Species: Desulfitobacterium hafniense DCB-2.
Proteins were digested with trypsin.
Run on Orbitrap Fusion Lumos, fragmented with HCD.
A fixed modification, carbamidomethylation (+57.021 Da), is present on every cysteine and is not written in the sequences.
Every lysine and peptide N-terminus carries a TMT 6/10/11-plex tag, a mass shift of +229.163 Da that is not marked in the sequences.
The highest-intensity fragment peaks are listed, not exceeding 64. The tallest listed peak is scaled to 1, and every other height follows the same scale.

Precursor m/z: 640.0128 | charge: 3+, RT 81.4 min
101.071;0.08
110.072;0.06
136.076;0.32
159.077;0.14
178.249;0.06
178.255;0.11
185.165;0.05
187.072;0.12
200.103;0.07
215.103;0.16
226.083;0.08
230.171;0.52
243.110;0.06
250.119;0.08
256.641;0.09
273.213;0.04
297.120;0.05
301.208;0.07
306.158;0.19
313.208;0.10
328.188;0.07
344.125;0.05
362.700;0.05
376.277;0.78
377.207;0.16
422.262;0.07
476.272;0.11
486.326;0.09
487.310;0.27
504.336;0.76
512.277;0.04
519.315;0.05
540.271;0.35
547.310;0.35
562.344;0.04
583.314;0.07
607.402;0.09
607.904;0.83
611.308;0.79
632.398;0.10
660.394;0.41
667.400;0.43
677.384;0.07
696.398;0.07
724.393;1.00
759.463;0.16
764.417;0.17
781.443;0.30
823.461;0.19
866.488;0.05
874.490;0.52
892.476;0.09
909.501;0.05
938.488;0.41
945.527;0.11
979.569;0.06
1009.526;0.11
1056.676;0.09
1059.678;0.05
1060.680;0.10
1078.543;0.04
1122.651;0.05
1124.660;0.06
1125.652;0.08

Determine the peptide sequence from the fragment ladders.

The precursor has m/z 640.0128 and charge 3+, which gives a neutral mass of 1917.017 Da.

Start at 19.018 (water plus a proton) and follow the y series from the C-terminus:
y1 376.277: +357.259 = K(+229.16)
y2 504.336: +128.059 = Q
y3 667.400: +163.064 = Y
y4 781.443: +114.043 = N
y5 909.501: +128.058 = Q
Between the last y ion and the whole peptide (MH+): 1008.52 = a gap, not read here

b series | from N-terminus | start H+ (1.007):
b1 377.207: +376.200 = M(+15.99) with the terminal +229.16
b2 540.271: +163.064 = Y
b3 611.308: +71.037 = A
b4 724.393: +113.085 = L/I
b5 823.461: +99.068 = V
b6 938.488: +115.027 = D
b7 1009.526: +71.038 = A

The match is the peptide M(+15.99)YALVDAQNYQK. Its calculated mass is 1917.007 Da. The ladders do not distinguish L from I.

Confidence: 0.99
Peak assignments:
ion	m/z
b4+	724.393
b3+	611.308
y1+	376.277
y2+	504.336
tag ion	230.171
b6-CH4SO+	874.490
y3+	667.400
b4-CH4SO+	660.394
b6+	938.488
b2+	540.271
b3-CH4SO+	547.310
imm. Y	136.076
y4+	781.443
y2-NH3+	487.310
b5+	823.461
y4-NH3+	764.417
internal VD	215.103
b1+	377.207
b5-CH4SO+	759.463
internal DA-CO	159.077
internal DA	187.072
b7-CH4SO+	945.527
b7+	1009.526
b2-CH4SO+	476.272
y5-NH3+	892.476
y2-H2O+	486.326
imm. Q	101.071
internal AQ	200.103
a4+	696.398
internal LVD	328.188
a3+	583.314
internal QN	243.110
y5+	909.501
y7-NH3+	1078.543
a2+	512.277